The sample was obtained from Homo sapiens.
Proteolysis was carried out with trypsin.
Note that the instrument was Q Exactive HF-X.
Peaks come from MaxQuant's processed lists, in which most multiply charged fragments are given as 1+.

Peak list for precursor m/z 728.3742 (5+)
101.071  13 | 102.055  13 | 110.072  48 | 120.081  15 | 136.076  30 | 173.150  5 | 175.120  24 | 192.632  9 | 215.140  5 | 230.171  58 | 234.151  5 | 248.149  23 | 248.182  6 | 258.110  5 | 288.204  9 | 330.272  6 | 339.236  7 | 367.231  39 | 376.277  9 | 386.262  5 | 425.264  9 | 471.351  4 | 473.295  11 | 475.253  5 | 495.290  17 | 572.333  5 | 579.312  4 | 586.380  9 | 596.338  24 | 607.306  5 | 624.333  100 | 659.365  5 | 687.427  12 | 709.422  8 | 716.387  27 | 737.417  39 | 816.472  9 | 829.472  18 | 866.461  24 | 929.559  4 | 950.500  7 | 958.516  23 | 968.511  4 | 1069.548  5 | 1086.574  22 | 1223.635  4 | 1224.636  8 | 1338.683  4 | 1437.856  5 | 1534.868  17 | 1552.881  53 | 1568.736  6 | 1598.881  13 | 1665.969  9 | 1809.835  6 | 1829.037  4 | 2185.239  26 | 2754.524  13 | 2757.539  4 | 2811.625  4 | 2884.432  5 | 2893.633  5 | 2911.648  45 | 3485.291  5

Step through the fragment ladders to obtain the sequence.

Precursor neutral mass is 3636.835 Da (m/z 728.3742, charge state 5+).

y series, C-terminal residue first, counted from water plus a proton (19.018):
y1 175.120: +156.102 = R
y2 288.204: +113.084 = L/I
y3 425.264: +137.060 = H
y4 572.333: +147.069 = F
y5 659.365: +87.032 = S
y6 716.387: +57.022 = G
y7 829.472: +113.085 = L/I
y8 958.516: +129.044 = E
y9 1086.574: +128.058 = Q
y10 1223.635: +137.061 = H
y ion 1809.835: +586.200 = a gap, not read here
The whole peptide (MH+) lies 1828.01 above the last y ion, matching a gap, not read here

Stepping through the b ions from the N-terminus, beginning from a proton (1.007):
b1 367.231: +366.224 = H with the terminal +229.16
b2 495.290: +128.059 = Q
b3 624.333: +129.043 = E
b4 737.417: +113.084 = L/I
b5 866.461: +129.044 = E
b ion 1437.856: +571.395 = a gap, not read here
b ion 1552.881: +115.025 = D
b ion 1665.969: +113.088 = L/I
b ion 1829.037: +163.068 = Y

Result: [+229.1629]-HQELE[571.395 Da]DLY[586.200 Da]HQELGSFHLR, incomplete where a mass is shown. I and L are not distinguished.

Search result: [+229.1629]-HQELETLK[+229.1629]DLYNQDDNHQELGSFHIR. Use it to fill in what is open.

571.395: TLK[+229.1629], 571.390 by calculation
586.200: NQDDN, 586.198 by calculation
The whole peptide comes to 3636.833 Da, against 3636.835 measured.

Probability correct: 0.99
Ions assigned: 175.12 y1, 288.20 y2, 425.26 y3, 572.33 y4, 659.37 y5, 716.39 y6, 829.47 y7, 958.52 y8, 1086.57 y9, 1223.64 y10, 1809.84 y15, 367.23 b1, 495.29 b2, 248.15 b2²⁺, 624.33 b3, 737.42 b4, 866.46 b5, 1437.86 b8, 1552.88 b9, 1665.97 b10, 1829.04 b11, 1069.55 y9-NH3, 2884.43 y22-NH3, 607.31 b3-NH3, 475.25 b6-H2O²⁺, 1534.87 b9-H2O, 339.24 a1, 596.34 a3, 709.42 a4, 215.14 int(TL), 258.11 int(QE), 471.35 int(LK[+229.1629]), 473.30 int(K[+229.1629]D), 586.38 int(LK[+229.1629]D), 687.43 int(TLK[+229.1629]D), 101.07 imm. Q, 102.06 imm. E, 110.07 imm. H, 120.08 imm. F, 136.08 imm. Y, 230.17 whole tag